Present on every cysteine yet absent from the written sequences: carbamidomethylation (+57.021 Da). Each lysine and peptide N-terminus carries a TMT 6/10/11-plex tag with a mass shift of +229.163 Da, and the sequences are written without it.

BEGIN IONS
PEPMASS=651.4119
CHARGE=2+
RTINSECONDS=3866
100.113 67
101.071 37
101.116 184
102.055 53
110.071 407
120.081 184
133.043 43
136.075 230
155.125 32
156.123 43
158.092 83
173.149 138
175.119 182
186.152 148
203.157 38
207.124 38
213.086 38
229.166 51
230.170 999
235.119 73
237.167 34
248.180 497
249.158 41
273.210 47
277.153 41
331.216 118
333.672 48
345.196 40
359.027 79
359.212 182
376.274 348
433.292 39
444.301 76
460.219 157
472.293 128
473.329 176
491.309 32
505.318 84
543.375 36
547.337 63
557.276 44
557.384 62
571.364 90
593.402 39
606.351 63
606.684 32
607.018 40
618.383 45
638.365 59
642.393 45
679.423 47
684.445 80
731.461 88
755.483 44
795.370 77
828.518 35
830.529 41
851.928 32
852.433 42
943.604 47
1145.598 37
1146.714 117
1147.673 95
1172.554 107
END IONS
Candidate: ELVLAGNK [0.99]
Mods: only the fixed ones; Error: -2.1 ppm; Intensity explained: 36%; Protein: Insulin-like growth factor-binding protein complex acid labile subunit (IGFALS, A0AAA9TBM6); Precursor neutral mass: 1300.809 Da; Stretches of unproven order: G6-N7
Peak labels:
102.055  imm(E)
230.170  cleaved tag
331.216  a1
359.212  b1
376.274  y1
444.301  a2
472.293  b2
543.375  a3
547.337  y3
571.364  b3
618.383  y4
684.445  b4
731.461  y5
755.483  b5
830.529  y6
943.604  y7

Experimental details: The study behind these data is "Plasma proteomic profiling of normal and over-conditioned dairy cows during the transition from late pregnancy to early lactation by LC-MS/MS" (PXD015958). The material is from Bos taurus. Sample details: strain: Holstein; material: blood plasma. Digestion enzyme: trypsin. The mass spectrometer used for acquisition was Q Exactive Plus.